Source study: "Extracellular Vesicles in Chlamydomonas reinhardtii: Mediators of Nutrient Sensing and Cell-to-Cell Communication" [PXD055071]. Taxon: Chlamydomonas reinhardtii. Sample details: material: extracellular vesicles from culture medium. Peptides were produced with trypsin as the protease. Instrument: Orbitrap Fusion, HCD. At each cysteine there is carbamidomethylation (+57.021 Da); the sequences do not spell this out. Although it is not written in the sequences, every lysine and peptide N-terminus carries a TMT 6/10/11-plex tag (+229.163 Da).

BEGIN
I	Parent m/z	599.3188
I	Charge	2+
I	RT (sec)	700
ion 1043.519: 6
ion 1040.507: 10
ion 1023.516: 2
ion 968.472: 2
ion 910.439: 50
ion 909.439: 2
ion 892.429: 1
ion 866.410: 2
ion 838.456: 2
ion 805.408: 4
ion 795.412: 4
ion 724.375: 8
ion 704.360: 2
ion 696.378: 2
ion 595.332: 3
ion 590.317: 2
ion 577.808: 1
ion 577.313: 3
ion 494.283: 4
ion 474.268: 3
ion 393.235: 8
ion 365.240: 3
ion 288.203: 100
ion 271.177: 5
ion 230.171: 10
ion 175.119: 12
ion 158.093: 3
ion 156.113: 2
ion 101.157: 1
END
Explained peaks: y1-NH3 = 158.093, y1 = 175.119, whole tag = 230.171, y2-NH3 = 271.177, y2 = 288.203, a1 = 365.240, b1 = 393.235, y4 = 474.268, b2 = 494.283, parent-H2O^2+ = 590.317, b3 = 595.332, a4 = 696.378, y6 = 704.360, b4 = 724.375, b5 = 795.412, y7 = 805.408, b6-H2O = 892.429, b6 = 910.439, b7 = 1023.516
Match: YTTEADLR [firm, 99%]
Elemental formula: C49[13C]4H85N12[15N]O18; Calculated monoisotopic mass: 1196.6240 Da; Error: -0.8 ppm; Share of listed intensity explained: 88%; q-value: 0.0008; Protein: Uncharacterized protein (CHLRE_12g493950v5, A8JDP6); Species: Chlamydomonas reinhardtii; Observed mass: 1196.623 Da; Order not shown by the fragments: none